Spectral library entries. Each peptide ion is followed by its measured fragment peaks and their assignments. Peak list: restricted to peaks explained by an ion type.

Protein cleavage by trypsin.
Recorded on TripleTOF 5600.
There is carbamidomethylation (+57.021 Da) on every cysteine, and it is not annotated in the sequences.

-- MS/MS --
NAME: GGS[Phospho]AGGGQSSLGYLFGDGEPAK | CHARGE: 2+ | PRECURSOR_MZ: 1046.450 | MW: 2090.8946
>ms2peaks
315.20[487] (y3)
426.17[177] (b7-H3PO4)
501.27[398] (y5)
616.29[234] (y6)
641.27[401] (b9-H3PO4)
673.31[754] (y7)
739.24[133] (b9)
820.39[666] (y8)
841.39[354] (b11-H3PO4)
897.43[133] (y19-NH3++)
933.47[531] (y9)
1037.96[265] (prec-NH3++)
1061.47[265] (b13-H3PO4)
1096.53[265] (y10)
1153.56[1000] (y11)
1174.53[221] (b14-H3PO4)
1321.62[265] (b15-H3PO4)
1353.69[487] (y13)
1419.58[221] (b15)
1440.69[578] (y14)
1625.76[310] (y16)
1679.75[177] (b19-H3PO4)
1739.85[133] (y18)
1777.67[133] (b19)
Reliability: 0.99